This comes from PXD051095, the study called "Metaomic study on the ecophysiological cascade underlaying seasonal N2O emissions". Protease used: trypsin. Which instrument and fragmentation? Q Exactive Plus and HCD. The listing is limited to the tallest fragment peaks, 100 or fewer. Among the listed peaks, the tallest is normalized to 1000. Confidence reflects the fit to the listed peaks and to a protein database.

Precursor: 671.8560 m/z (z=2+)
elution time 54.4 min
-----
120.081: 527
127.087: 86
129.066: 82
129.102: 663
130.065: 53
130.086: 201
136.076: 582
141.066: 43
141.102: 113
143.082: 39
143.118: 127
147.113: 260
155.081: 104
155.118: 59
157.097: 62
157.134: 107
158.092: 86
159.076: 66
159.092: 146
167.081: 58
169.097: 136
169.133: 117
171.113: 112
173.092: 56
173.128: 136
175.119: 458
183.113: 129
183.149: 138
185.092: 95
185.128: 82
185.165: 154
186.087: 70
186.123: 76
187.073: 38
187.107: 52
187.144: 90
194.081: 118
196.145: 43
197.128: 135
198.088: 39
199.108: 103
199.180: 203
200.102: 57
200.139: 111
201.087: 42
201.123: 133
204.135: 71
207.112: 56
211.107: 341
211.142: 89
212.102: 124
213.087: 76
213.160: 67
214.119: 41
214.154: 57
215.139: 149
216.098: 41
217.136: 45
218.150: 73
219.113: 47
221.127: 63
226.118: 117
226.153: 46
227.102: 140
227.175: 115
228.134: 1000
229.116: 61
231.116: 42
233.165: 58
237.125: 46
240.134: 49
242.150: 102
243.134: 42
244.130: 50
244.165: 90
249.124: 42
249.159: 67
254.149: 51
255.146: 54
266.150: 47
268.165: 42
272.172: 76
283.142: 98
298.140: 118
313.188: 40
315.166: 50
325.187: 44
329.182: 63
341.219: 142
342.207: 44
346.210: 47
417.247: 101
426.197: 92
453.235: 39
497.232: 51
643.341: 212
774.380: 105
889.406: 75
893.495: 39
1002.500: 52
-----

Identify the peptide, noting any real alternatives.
{"VQILDMPEAQAK": 0.99}

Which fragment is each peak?
228.134  b2
129.102  y1-H2O
211.107  b2-NH3
147.113  y1
643.341  y6
130.086  y1-NH3
341.219  b3
201.123  y2-NH3
298.140  internal PEA
200.139  a2
774.380  y7
417.247  y4
426.197  internal PEAQ
889.406  y8
218.150  y2
329.182  y3-NH3
1002.500  y9
346.210  y3

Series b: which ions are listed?
b2 and b3.